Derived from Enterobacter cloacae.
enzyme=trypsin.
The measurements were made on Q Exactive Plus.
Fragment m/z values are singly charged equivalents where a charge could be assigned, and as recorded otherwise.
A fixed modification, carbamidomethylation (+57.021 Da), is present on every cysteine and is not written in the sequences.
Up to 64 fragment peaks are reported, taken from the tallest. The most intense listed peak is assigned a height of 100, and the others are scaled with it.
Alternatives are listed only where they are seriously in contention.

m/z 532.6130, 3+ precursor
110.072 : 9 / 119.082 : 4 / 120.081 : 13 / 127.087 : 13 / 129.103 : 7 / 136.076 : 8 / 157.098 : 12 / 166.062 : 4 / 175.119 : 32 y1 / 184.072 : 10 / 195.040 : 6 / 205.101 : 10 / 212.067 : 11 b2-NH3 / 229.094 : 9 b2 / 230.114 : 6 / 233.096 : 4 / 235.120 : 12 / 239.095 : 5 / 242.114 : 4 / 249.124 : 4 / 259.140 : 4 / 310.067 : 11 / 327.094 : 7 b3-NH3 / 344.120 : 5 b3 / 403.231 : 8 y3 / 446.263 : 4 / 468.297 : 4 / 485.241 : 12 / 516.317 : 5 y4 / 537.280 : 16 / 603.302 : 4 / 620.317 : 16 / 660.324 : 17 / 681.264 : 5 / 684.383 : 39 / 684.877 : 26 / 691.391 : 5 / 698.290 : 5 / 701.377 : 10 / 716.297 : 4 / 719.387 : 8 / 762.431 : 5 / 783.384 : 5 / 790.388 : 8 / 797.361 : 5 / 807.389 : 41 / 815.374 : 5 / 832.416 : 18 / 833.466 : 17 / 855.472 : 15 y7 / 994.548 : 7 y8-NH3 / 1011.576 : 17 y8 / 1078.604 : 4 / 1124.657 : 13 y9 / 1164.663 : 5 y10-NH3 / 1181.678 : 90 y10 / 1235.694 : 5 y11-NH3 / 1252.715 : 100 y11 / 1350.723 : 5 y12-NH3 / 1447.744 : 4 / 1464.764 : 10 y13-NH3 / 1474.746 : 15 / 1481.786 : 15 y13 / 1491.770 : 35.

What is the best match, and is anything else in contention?
#1 NNDAGIRPNQILDR: high, 99%

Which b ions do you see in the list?
b2 and b3.

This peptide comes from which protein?
Protein tas (TUM16652_20380, A0ABD0BTE9), residues 94 to 107 (other genes whose proteins hold it: 6).

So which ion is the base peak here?
m/z 1252.715 corresponds to y11, i.e. the last 11 residues (AGIRPNQILDR), charge 1+.